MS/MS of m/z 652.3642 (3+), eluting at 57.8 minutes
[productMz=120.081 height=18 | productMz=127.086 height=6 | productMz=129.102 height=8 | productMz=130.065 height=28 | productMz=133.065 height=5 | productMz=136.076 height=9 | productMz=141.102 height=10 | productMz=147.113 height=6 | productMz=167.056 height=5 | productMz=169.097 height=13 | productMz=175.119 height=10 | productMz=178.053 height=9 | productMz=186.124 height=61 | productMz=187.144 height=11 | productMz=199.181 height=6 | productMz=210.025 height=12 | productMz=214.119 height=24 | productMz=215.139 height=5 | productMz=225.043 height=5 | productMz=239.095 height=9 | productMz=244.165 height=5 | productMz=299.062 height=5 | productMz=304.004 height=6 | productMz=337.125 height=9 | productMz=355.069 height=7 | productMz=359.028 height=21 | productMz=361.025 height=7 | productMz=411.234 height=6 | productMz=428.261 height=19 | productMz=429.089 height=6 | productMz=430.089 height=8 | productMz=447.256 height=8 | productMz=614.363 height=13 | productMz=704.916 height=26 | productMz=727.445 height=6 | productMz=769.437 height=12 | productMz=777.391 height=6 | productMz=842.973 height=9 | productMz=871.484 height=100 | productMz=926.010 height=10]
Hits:
- NVGFEPVRDTLLSVPGVR 90%
Theoretical neutral mass: 1954.0636 Da; Error: +3.7 ppm; Cleavages seen: 8 of 17; Stretches of unproven order: N1-V2, P6-L11, S13-V14, P15-V17
Peak assignments: y16++ = 871.484; a2 = 186.124; y13++ = 704.916; b2 = 214.119; y4 = 428.261; F immonium = 120.081; y6 = 614.363; y14++ = 769.437; int TL-CO = 187.144; y1 = 175.119; y15++ = 842.973; y4-NH3 = 411.234; y7 = 727.445; int TL = 215.139

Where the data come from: The sample material stems from Homo sapiens. Enzyme used for proteolysis: trypsin. Precursors were fragmented using HCD; instrument: Q Exactive HF.